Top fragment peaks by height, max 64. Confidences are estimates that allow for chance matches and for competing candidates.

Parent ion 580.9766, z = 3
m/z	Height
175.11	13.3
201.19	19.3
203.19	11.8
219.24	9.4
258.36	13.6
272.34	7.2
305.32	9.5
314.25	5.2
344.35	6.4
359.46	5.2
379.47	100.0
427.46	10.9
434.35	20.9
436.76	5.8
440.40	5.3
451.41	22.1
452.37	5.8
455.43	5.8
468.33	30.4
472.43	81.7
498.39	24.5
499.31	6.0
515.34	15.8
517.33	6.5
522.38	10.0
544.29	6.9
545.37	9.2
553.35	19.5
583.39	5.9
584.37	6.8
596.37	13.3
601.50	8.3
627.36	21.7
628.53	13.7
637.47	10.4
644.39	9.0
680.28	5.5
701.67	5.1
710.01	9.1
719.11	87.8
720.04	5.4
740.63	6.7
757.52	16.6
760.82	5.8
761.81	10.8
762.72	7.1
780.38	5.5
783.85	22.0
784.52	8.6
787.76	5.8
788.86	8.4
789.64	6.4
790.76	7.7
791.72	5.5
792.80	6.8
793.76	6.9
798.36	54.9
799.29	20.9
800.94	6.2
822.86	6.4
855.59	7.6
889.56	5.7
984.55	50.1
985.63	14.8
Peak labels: y1 +R 175.11, y4 +ALR 515.34, y4 2+ 258.36, y5 +E 644.39, y6 +L 757.52, y6 2+ 379.47, y7 2+ +D 436.76, y8 2+ +A 472.43, y11 2+ +QSD 637.47, b1 +[+304.2054]-Y 468.33, b2 +Q 596.37, b4 +SD 798.36, b6 +AD 984.55, b11 2+ 783.85, y2-NH3 314.25, y4-NH3 498.39, y5-NH3 627.36, b4-H2O 780.38, a1 440.40, y4-NH3 isotope 499.31, b4 isotope 799.29, b6 isotope 985.63
Potential peptides:
1) [+304.2054]-YQSDADLEALRR, probability 0.99
PTMs: an iTRAQ 8-plex tag on the N-terminus; Molecular formula: C67[13C]7H121N22[15N]O25; Theoretical neutral mass: 1739.9109 Da; Precursor mass error: -1.7 ppm; Intensity explained: 55%; Bonds covered: 8 of 11; Order not shown by the fragments: S3-D4, A9-R11

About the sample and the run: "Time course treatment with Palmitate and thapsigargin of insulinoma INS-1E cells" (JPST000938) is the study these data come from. Species of origin: Rattus rattus. Sample details: material: INS-1E insulinoma cells; strain: INS-1E. Proteolysis: trypsin. For these measurements the instrument was LTQ Orbitrap Velos and fragmentation was done by CID. Fragment tolerance: 0.5 m/z.